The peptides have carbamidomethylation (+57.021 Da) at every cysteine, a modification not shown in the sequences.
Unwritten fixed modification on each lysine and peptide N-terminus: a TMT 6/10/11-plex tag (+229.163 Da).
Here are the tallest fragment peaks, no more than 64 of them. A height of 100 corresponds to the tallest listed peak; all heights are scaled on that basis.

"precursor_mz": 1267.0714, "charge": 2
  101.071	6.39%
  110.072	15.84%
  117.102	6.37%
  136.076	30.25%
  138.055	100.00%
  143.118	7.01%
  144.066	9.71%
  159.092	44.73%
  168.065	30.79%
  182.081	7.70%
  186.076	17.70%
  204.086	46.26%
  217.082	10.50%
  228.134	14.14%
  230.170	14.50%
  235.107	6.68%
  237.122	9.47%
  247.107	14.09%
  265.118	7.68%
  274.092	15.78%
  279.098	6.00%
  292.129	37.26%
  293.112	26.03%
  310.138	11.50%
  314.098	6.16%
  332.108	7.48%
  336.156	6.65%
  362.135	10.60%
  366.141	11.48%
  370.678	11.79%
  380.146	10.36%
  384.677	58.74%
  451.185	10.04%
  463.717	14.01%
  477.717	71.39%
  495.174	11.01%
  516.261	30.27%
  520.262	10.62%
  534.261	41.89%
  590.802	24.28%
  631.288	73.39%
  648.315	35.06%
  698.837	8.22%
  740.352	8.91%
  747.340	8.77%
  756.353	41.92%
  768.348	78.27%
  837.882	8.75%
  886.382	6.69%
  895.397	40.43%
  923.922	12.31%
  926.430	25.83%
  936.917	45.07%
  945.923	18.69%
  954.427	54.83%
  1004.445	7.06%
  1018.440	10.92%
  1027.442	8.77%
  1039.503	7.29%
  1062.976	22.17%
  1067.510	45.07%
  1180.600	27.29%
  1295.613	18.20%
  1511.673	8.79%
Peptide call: GNDDHWIIDTDYDTYAVQY
Probability: 99%
Formula: C111[13C]4H158N25[15N]O39 | Monoisotopic mass: 2532.1284 Da | Explained intensity: 65% | Backbone bonds with an ion: 16 of 18 | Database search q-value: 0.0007 | Specificity: one end was not made by the enzyme | Order not fixed by the main ion series: G1-D3
Annotated peaks:
101.07,imm. Q
110.07,imm. H
136.08,imm. Y
159.09,imm. W
182.08,y1
217.08,int. DT
228.13,int. VQ
230.17,intact tag
235.11,int. YA
237.12,int. TY-CO
247.11,int. TY-H2O
265.12,int. TY
279.10,int. DY
292.13,y2-H2O
293.11,y2-NH3
310.14,y2
314.10,int. DTD-H2O
332.11,int. DTD
336.16,int. TYA
362.14,int. TDY-H2O
380.15,int. TDY
451.19,int. DTYA
495.17,int. DTDY
516.26,b3
631.29,b4
648.32,b9^2
698.84,b10^2
740.35,a5
747.34,b11-H2O^2
756.35,b11^2
768.35,b5
837.88,b12^2
886.38,b13-H2O^2
895.40,b13^2
926.43,a6
936.92,b14-H2O^2
945.92,b14^2
954.43,b6
1004.45,y8-H2O
1018.44,b15-H2O^2
1027.44,b15^2
1062.98,b16^2
1067.51,b7
1180.60,b8
1295.61,b9

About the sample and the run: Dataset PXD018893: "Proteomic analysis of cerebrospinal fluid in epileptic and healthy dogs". Sample species: Canis lupus familiaris. The sample: material: cerebrospinal fluid. The digest was prepared with trypsin. MS used: Q Exactive Plus.